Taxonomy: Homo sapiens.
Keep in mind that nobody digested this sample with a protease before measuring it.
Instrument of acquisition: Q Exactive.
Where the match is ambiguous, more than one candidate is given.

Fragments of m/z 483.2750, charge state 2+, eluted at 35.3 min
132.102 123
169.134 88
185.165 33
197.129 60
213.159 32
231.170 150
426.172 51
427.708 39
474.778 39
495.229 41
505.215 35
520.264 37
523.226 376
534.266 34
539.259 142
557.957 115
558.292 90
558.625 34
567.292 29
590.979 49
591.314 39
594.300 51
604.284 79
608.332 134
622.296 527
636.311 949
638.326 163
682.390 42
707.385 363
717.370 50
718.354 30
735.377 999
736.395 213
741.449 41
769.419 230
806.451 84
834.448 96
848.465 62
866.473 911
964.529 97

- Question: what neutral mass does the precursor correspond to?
  Using (m/z − 1.00728) × 2, the mass is 964.535 Da.

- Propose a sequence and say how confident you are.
  VPSNSHLVL
Probability correct: 99%

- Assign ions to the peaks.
  132.102 → y1
169.134 → a2
197.129 → b2
213.159 → y2-H2O
231.170 → y2
426.172 → internal SNSH
523.226 → internal PSNSH
594.300 → a6
604.284 → b6-H2O
622.296 → b6
636.311 → internal PSNSHL
682.390 → y6
707.385 → a7
717.370 → b7-H2O
718.354 → b7-NH3
735.377 → b7
769.419 → y7
806.451 → a8
834.448 → b8
848.465 → y8-H2O
866.473 → y8

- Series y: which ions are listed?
  y1, y2, y6, y7 and y8.

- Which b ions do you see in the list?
  b2, b6, b7 and b8.

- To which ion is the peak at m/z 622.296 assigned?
  Assignment for m/z 622.296: b6, i.e. the first 6 residues (VPSNSH), charge 1+.

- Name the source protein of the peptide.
  Separin (ESPL1, Q14674), residues 1885 to 1893.